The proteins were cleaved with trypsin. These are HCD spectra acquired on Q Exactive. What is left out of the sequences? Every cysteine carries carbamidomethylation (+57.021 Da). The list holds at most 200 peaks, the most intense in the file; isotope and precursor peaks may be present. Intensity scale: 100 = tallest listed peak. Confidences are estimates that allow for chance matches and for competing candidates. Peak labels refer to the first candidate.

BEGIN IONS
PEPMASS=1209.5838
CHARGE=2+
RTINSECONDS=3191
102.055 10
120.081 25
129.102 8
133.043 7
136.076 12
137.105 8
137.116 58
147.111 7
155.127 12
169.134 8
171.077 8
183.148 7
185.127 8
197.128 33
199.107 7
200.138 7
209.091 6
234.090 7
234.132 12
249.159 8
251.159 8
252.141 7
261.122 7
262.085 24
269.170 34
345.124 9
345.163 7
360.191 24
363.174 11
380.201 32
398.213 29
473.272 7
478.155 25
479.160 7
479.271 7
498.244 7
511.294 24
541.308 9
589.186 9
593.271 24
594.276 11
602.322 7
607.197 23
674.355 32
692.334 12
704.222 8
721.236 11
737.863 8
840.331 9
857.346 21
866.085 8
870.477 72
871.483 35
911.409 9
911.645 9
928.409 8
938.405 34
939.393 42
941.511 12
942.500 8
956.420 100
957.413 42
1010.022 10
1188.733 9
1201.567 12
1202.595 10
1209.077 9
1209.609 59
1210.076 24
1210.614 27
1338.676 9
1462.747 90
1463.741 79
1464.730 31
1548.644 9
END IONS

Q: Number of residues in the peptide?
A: Residues: 20.

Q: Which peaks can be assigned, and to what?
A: 155.127 -> y1 +K[+8.0142], 269.170 -> y2 +N, 398.213 -> y3 +E, 511.294 -> y4 +L, 674.355 -> y5 +Y, 870.477 -> y7 +PV, 941.511 -> y8 +A, 1462.747 -> y12, 262.085 -> b2 +CT, 478.155 -> b4 +TD, 607.197 -> b5 +E, 721.236 -> b6 +N, 857.346 -> b7 +K[+8.0142], 956.420 -> b8 +V, 137.116 -> y1-H2O, 251.159 -> y2-H2O, 252.141 -> y2-NH3, 380.201 -> y3-H2O, 345.124 -> b3-H2O, 589.186 -> b5-H2O, 704.222 -> b6-NH3, 840.331 -> b7-NH3, 938.405 -> b8-H2O, 939.393 -> b8-NH3, 133.043 -> a1, 234.090 -> a2, 169.134 -> internal-VP-CO, 197.128 -> internal-VP, 261.122 -> internal-PY, 360.191 -> internal-VPY, 473.272 -> internal-PVYL, 479.271 -> internal-ENK[+8.0142]V, 593.271 -> internal-PYFNA, 102.055 -> E immonium, 120.081 -> F immonium, 136.076 -> Y immonium, 479.160 -> b4 13C, 594.276 -> internal-PYFNA 13C, 871.483 -> y7 13C, 1463.741 -> y12 13C

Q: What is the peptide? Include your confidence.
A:
- CTTDENK[+8.0142]VPYFNAPVYLENK[+8.0142] | confident, 99%

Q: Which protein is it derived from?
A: H/ACA ribonucleoprotein complex subunit 1 (GAR1, Q9NY12), residues 88 to 107.

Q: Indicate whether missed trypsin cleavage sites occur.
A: No site was missed.

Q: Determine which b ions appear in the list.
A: b2, b4, b5, b6, b7 and b8.

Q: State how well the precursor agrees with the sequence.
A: The error is -0.6 ppm, given a calculated m/z of 1209.5845.